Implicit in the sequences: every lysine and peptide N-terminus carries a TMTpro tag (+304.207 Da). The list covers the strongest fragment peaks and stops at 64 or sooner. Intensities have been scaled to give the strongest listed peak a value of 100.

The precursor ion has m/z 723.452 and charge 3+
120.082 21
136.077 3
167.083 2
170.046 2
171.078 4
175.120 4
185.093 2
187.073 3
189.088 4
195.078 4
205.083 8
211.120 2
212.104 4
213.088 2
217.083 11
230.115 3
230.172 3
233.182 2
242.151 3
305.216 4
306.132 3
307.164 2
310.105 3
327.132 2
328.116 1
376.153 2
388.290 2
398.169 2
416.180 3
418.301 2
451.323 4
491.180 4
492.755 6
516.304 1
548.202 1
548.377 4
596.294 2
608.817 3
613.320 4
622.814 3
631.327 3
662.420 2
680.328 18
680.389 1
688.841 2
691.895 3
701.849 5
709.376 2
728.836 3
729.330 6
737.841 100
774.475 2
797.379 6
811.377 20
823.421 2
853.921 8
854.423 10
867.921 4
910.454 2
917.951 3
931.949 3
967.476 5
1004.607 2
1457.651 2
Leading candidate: IIQDSNKVNPK (90%)
Elemental formula: C78[13C]21H169N19[15N]6O27
Share of listed intensity explained: 5%
From protein: Dedicator of cytokinesis protein 10 (Dock10, Q8BZN6)
Protein positions: 1928-1938
Organism: Mus musculus
Fragment annotation: 305.216 cleaved tag, 418.301 b1, 451.323 y1, 548.377 y2, 662.420 y3, 774.475 b4

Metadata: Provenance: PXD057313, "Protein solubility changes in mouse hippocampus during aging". Source species: Mus musculus. Conditions of this sample: run type: fraction series; material: hippocampus; fraction: 15. The proteins had been digested by trypsin. Mass spectrometer: Orbitrap Exploris 480. Fragmentation method: HCD.